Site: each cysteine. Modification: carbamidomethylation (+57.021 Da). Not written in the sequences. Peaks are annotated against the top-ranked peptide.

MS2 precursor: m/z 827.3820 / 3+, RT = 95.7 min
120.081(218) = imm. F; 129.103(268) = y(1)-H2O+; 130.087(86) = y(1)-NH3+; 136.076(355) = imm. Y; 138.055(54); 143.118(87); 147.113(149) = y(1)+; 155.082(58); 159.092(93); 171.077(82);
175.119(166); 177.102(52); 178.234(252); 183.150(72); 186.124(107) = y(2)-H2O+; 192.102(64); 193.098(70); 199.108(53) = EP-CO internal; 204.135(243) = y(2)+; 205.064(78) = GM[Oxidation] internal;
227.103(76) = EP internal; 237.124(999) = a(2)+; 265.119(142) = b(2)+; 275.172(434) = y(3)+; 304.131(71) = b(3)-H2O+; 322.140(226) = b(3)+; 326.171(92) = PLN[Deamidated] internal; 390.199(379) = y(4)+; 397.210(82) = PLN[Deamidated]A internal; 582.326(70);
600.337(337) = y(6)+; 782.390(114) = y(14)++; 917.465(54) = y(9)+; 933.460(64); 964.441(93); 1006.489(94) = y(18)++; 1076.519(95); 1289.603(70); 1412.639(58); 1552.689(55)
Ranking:
  TYGM[Oxidation]FSVDFRDEVTSEPLN[Deamidated]AGK - 0.90
Formula: C108H162N26O39S | Matched intensity: 75% | Bonds covered: 10 of 21 | From protein: Cartilage intermediate layer protein 1 (CILP, O75339) | Observed mass: 2479.124 Da | Stretches of unproven order: T1-Y2, F5-D8, F9-V13, T14-E16, P17-L18

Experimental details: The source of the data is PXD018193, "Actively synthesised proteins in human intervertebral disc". The biological source of the sample is Homo sapiens. Recorded for this sample: material: nucleus pulposus; treatment: ex vivo explant culture with heavy arginine and lysine in hypoxia (1% oxygen); time: 7 days; medium: arginine- and lysine-free alpha-MEM with 10% dialysed FBS, Arg6 and Lys4. Protease for the digest: trypsin. Spectra were acquired by HCD fragmentation; the instrument was Orbitrap Fusion Lumos.